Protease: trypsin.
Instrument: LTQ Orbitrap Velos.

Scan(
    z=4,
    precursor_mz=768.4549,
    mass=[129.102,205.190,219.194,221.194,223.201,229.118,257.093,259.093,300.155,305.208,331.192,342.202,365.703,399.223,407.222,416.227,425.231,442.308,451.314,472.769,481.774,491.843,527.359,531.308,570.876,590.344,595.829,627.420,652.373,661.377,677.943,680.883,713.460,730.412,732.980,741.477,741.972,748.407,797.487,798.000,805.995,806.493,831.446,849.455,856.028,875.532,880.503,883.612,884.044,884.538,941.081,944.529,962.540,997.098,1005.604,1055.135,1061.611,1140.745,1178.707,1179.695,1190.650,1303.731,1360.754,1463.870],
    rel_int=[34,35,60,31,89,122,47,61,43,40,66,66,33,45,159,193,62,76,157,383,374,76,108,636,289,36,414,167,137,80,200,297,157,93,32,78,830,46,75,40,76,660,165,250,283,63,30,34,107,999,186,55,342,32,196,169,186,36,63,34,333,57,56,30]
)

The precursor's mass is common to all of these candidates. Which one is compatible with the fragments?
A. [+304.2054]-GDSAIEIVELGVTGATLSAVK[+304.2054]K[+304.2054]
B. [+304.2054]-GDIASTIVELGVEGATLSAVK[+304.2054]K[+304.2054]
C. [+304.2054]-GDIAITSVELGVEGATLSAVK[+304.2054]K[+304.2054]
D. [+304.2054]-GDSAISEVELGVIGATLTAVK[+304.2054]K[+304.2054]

Choose B, [+304.2054]-GDIASTIVELGVEGATLSAVK[+304.2054]K[+304.2054]. Matches (b and y ions) = 12 for A, 26 for B, 24 for C and 6 for D.

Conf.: 99%
Annotated peaks: 229.118: int. DI, 300.155: int. DIA, 305.208: whole tag, 342.202: int. IVE, 399.223: int. VELG, 442.308: y(2)++, 451.314: y(1), 491.843: y(3)++, 527.359: y(4)++, 570.876: y(5)++, 590.344: b(3), 627.420: y(6)++, 661.377: b(4), 677.943: y(7)++, 713.460: y(8)++, 741.972: y(9)++, 748.407: b(5), 797.487: y(10)-H2O++, 806.493: y(10)++, 831.446: b(6)-H2O, 849.455: b(6), 856.028: y(11)++, 875.532: y(12)-H2O++, 883.612: y(2), 884.538: y(12)++, 941.081: y(13)++, 944.529: b(7)-H2O, 962.540: b(7), 1005.604: y(14)++, 1055.135: y(15)++, 1061.611: b(8), 1140.745: y(5), 1190.650: b(9), 1303.731: b(10), 1360.754: b(11)